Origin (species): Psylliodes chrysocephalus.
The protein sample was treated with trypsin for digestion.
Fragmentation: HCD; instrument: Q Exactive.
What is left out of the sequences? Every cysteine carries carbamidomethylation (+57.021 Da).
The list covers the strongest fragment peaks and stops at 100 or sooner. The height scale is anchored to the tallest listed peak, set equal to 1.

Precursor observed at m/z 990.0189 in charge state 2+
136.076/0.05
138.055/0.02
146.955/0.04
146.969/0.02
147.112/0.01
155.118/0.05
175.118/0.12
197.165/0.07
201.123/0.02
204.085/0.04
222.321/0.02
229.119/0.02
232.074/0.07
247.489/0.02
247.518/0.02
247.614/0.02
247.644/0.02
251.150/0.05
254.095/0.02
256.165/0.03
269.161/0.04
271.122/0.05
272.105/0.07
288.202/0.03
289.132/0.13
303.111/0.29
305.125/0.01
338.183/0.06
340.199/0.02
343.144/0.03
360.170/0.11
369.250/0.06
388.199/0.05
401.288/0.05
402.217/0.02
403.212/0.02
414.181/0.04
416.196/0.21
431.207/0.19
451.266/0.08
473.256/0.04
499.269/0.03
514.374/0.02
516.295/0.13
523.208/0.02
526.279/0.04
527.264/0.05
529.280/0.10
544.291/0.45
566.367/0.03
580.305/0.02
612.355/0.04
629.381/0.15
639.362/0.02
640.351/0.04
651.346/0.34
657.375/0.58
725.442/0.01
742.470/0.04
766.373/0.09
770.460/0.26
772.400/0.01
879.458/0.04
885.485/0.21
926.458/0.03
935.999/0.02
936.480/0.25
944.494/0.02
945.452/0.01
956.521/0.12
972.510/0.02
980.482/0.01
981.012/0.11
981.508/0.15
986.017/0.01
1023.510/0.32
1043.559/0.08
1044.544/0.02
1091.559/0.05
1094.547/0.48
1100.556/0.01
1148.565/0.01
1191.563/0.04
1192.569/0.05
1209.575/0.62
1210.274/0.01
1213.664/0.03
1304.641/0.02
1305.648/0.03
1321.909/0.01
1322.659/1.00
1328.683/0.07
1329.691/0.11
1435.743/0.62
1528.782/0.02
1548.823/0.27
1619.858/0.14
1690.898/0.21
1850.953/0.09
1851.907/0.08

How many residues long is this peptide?
Length: 18 residues.

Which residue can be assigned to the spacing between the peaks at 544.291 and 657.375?
Subtraction gives 113.084, which matches the residue mass of leucine or isoleucine (L/I) (113.084).

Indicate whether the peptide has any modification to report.
No, none.

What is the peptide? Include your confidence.
KCAALILDASGLDAELYR (firm, 98%)

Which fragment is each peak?
136.076: immonium Y | 175.118: y1 | 201.123: LD-28 internal | 229.119: LD internal | 232.074: CA internal | 256.165: AAL internal | 271.122: b2-18 | 272.105: b2-17 | 289.132: b2 | 303.111: CAA internal | 338.183: y2 | 343.144: b3-17 | 360.170: b3 | 369.250: AALI internal | 403.212: a4 | 414.181: b4-17 | 416.196: CAAL internal | 431.207: b4 | 451.266: y3 | 516.295: a5 | 526.279: b5-18 | 527.264: b5-17 | 544.291: b5 | 580.305: y4 | 629.381: a6 | 639.362: b6-18 | 640.351: b6-17 | 651.346: y5 | 657.375: b6 | 742.470: a7 | 766.373: y6 | 770.460: b7 | 879.458: y7 | 885.485: b8 | 936.480: y8 | 956.521: b9 | 981.012: precursor-18^2+ | 981.508: precursor-17^2+ | 1023.510: y9 | 1043.559: b10 | 1094.547: y10 | 1191.563: y11-18 | 1192.569: y11-18 isotope | 1209.575: y11 | 1213.664: b12 | 1304.641: y12-18 | 1322.659: y12 | 1328.683: b13 | 1329.691: b13 isotope | 1435.743: y13 | 1548.823: y14 | 1619.858: y15 | 1690.898: y16

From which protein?
Myosin motor domain-containing protein (PSYICH_LOCUS1747, A0A9P0CIC5), residues 738 to 755.

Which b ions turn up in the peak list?
b2, b3, b4, b5, b6, b7, b8, b9, b10, b12 and b13.

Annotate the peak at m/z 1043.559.
m/z 1043.559 is labelled b10, which refers to the first 10 residues (KCAALILDAS), charge 1+.